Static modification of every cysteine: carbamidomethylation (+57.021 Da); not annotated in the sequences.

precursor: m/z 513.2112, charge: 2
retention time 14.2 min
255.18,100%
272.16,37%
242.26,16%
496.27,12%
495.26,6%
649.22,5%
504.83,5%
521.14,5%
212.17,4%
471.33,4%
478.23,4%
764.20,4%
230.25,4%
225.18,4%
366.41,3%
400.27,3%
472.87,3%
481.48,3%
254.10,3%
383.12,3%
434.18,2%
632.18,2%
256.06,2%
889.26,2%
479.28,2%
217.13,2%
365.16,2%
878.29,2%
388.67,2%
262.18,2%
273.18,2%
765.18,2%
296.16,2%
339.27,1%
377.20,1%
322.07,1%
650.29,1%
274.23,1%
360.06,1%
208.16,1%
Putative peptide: M(+15.99)NDQSCVR, 90%
Modifications: oxidation on M1
Molecular formula: C37H64N14O16S2
Calculated mass: 1024.4066 Da
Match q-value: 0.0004
Protein: Serine/threonine-protein kinase RsbT (rsbT, P42411)
Position in protein: 1-8
Protein's organism: Bacillus subtilis
Neutral mass: 1024.408 Da
Assigned peaks:
434.18,y3
521.14,y4
649.22,y5
764.20,y6
632.18,y5-NH3
650.29,y5+i
765.18,y6+i

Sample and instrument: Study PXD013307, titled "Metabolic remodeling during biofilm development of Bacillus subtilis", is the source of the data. The sample derives from Bacillus subtilis subsp. subtilis NCIB 3610 = ATCC 6051 = DSM 10. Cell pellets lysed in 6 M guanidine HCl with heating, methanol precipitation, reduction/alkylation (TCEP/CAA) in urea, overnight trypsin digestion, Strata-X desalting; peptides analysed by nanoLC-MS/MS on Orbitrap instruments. Recorded for this sample: strain: NCIB 3610; material: pellicle biofilm cells; time: 32 h. The digest was prepared with trypsin. Frag. method: HCD. The fragment scans are low resolution (about ±0.5 m/z).